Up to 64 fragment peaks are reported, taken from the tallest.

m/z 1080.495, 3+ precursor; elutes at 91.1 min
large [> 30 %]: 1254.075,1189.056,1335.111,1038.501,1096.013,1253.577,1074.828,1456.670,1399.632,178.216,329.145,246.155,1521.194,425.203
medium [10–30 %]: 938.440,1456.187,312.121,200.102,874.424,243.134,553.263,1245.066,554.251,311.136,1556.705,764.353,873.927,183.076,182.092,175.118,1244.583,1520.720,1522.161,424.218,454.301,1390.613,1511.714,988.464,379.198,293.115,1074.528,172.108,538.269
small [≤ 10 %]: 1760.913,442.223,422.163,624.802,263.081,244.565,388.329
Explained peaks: a2+ 172.108; y1+ 175.118; b2-H2O+ 182.092; b2-NH3+ 183.076; b2+ 200.102; int. EL 243.134; y2+ 246.155; int. EY 293.115; b3-H2O+ 311.136; b3-NH3+ 312.121; b3+ 329.145; b4-H2O+ 424.218; b4-NH3+ 425.203; b4+ 442.223; y4+ 538.269; b5-H2O+ 553.263; b5-NH3+ 554.251; y10++ 624.802; y6+ 764.353; y14++ 873.927; y14++ isotope 874.424; y15++ 938.440; y17++ 1038.501; precursor-NH3+++ 1074.828; y18++ 1096.013; y19++ 1189.056; y20-H2O++ 1244.583; y20-NH3++ 1245.066; y20++ 1253.577; y20++ isotope 1254.075; y21++ 1335.111; y22-H2O++ 1390.613; y22++ 1399.632; y23++ 1456.187
Sequence: QAELEYEWDTVELQQEEQARPEYEAR, 0.99
Mods: none; Calculated monoisotopic mass: 3238.4691 Da; Explained intensity: 79%; Backbone bonds with an ion: 15 of 25

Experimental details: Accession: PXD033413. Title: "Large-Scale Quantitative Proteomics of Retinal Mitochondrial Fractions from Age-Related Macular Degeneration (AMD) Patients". Organism(s): Homo sapiens. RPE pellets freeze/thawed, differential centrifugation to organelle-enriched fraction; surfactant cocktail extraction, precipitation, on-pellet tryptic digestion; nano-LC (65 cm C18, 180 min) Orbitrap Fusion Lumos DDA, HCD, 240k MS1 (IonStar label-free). Recorded for this sample: material: retinal pigment epithelium, organelle-enriched fraction; clinical group: early AMD (Minnesota Grading System stage 2). Peptides were produced with trypsin as the protease. Spectra were acquired on Orbitrap Fusion Lumos.